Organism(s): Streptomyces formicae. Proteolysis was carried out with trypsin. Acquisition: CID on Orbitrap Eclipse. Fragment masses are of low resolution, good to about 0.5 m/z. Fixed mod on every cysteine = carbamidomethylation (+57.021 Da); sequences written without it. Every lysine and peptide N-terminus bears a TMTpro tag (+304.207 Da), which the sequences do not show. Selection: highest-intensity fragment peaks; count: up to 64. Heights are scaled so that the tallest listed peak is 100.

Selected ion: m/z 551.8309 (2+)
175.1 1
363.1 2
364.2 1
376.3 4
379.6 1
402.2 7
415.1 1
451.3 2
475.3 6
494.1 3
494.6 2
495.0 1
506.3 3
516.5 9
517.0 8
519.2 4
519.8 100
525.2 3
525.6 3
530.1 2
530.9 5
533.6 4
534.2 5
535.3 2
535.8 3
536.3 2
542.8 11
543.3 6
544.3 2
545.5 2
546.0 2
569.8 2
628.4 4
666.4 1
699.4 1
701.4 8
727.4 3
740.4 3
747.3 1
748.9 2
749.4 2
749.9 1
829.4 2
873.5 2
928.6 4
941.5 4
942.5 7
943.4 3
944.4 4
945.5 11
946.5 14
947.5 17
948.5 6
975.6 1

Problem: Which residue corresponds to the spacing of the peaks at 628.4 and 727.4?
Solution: The spacing of 99.0 matches valine (V), whose residue mass is 99.1.

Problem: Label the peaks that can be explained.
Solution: y1 +R = 175.1; y4 +GAV = 402.2; y6 +PE = 628.4; y7 +V = 727.4; b1 +A = 376.3; b2 +V = 475.3; b4 +PE = 701.4; b7 +GAV = 928.6; b5-H2O = 740.4; parent-H2O^2+ = 542.8

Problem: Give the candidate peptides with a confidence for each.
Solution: AVPEGAVR [secure]

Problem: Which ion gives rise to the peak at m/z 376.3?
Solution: It is b1 at m/z 376.3: the first residue (A), charge 1+.

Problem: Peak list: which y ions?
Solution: y1, y4, y6 and y7.

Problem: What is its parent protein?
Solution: Adenylate cyclase (KY5_2720c, A0A291Q860), residues 220 to 227.

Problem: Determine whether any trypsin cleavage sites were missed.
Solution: Zero missed sites.